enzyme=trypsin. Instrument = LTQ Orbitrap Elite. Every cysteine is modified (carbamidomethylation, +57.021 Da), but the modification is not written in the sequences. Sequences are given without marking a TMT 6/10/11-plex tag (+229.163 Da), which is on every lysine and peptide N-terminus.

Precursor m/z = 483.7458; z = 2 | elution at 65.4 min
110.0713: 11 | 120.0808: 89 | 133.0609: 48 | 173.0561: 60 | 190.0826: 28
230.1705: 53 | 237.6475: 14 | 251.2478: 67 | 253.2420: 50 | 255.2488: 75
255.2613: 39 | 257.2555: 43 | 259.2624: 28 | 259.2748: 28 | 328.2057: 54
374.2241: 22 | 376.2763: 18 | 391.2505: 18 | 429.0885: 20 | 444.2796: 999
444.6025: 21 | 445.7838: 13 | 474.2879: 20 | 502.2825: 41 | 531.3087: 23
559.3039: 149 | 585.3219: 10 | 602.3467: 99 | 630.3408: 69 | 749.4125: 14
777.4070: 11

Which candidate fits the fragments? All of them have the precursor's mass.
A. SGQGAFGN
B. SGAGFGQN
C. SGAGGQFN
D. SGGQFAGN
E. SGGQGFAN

Answer A: SGQGAFGN. Number of matched b and y ions: 7 for A, 3 for B, 4 for C, 5 for D and 3 for E.

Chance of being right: 0.99
Matched peaks:
120.0808 → imm. F
133.0609 → y_1
173.0561 → y_2-NH3
190.0826 → y_2
230.1705 → whole tag
374.2241 → b_2
474.2879 → a_3
502.2825 → b_3
531.3087 → a_4
559.3039 → b_4
602.3467 → a_5
630.3408 → b_5
749.4125 → a_6
777.4070 → b_6